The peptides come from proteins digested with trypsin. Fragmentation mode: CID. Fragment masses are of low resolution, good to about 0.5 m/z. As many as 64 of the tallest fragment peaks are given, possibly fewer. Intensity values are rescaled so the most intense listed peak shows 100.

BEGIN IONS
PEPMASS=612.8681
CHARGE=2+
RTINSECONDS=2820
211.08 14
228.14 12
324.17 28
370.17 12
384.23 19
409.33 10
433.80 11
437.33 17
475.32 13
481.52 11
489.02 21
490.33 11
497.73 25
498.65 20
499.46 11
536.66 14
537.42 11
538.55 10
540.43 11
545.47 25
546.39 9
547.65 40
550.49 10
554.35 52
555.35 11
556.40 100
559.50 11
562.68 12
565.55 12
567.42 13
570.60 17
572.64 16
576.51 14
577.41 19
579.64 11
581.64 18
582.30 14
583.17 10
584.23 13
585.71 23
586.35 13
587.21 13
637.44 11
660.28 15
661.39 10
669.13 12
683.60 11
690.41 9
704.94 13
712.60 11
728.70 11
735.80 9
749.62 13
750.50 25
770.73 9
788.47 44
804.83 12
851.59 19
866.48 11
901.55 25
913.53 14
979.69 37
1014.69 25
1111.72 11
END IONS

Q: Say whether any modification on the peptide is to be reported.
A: No, none.

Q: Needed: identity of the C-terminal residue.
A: Residue: valine (V).

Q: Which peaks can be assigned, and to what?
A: 475.32 y5; 660.28 y7; 788.47 y8; 901.55 y9; 1014.69 y10; 1111.72 y11; 556.40 y11++; 211.08 b2; 324.17 b3; 437.33 b4; 565.55 b5; 750.50 b7; 851.59 b8; 979.69 b10; 554.35 b11++; 228.14 y2-H2O; 409.33 a4

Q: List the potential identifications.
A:
#1 IPLIKNATGAQV | very high